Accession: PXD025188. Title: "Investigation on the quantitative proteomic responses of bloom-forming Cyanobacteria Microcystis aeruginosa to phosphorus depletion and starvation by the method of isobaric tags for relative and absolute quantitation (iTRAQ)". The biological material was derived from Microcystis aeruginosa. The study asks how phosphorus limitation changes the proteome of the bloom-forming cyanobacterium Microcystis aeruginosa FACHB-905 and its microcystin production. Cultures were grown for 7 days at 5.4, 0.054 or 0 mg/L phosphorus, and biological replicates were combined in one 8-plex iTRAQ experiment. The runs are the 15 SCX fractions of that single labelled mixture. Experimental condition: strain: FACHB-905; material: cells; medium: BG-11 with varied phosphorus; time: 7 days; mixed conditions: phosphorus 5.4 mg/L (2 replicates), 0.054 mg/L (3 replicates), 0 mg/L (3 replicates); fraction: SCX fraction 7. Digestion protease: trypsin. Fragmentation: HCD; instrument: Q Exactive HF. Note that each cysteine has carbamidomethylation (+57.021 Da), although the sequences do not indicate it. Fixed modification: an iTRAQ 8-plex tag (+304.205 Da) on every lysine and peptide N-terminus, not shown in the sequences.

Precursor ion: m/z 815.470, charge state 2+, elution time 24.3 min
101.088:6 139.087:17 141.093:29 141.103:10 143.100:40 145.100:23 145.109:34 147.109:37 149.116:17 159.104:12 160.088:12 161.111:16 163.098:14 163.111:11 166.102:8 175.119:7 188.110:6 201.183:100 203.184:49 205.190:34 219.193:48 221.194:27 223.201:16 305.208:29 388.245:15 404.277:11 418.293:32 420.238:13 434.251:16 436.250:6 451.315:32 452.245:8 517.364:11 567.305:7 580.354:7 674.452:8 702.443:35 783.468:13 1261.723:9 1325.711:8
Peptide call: M(+15.99)VSLGLEEK (high)
PTMs: oxidation on M1 | Molecular formula: C57[13C]14H124N16[15N]2O22S | Calculated mass: 1628.9269 Da | Bond coverage: 3 of 8 | Measured neutral mass: 1628.925 Da
Peak assignments:
451.315  y(1)+
580.354  y(2)+
452.245  b(1)+
783.468  precursor-CH4SO++